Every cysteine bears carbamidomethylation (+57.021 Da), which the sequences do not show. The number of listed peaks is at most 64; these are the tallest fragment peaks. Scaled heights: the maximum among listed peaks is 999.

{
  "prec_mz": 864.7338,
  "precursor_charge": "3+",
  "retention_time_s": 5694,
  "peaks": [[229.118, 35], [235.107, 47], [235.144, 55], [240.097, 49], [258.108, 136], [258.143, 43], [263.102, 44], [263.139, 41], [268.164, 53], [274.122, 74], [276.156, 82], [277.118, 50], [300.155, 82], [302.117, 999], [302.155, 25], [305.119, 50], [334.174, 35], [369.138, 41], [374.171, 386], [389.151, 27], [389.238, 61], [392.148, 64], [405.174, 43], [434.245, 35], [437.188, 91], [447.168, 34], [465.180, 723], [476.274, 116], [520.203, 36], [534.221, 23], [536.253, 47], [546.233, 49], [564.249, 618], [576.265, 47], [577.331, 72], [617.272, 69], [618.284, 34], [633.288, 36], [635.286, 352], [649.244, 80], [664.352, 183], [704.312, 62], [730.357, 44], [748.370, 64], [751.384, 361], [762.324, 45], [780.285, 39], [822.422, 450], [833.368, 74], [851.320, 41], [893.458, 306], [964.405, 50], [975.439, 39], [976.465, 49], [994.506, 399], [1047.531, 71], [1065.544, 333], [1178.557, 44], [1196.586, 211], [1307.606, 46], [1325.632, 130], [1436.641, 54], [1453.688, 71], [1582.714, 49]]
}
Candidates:
1. (+27.99)-LCYVALDFEQEMATAASSTSLEK, 0.90
Formula: C111H174N26O41S2
Calculated mass: 2591.1771 Da
Share of listed intensity explained: 83%
Cleavages seen: 18 of 22
Protein: Actin (PSYICH_LOCUS13795, A0A9P0D3M3)
Position in protein: 217-239
Observed mass: 2591.180 Da
Residues the ladder does not order: L1-C2, D7-F8, S18-T19, E22-K23
Marked peaks:
302.12 b2
465.18 b3
564.25 b4
822.42 y8
994.51 y10
751.38 y7
635.29 b5
1065.54 y11
893.46 y9
1196.59 y12
664.35 y6
258.11 internal-EQ
1325.63 y13
476.27 y4
437.19 a3
276.16 y2
300.16 internal-ALD
274.12 a2
1047.53 y11-18
1453.69 y14
617.27 b5-18
392.15 internal-DFE
748.37 b6
389.24 y3
235.14 internal-YV-28
277.12 internal-FE
1582.71 y15
240.10 internal-EQ-18
546.23 b4-18
235.11 internal-DF-28
536.25 a4
1307.61 y13-18
263.10 internal-DF
730.36 b6-18
258.14 y2-18
263.14 internal-YV
520.20 internal-DFEQ
229.12 internal-LD
334.17 internal-YVA
447.17 b3-18
389.15 internal-QEM
534.22 internal-FEQE

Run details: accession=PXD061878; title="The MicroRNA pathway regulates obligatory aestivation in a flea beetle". Sampled organism(s): Psylliodes chrysocephalus. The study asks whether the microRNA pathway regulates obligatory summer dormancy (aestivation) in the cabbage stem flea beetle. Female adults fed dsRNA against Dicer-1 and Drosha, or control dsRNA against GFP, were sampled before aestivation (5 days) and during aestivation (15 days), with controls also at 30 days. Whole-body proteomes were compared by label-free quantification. Conditions of this sample: material: whole body, adult females (pool of 4). Protein digestion was performed with trypsin. Fragmentation: HCD; instrument: Q Exactive.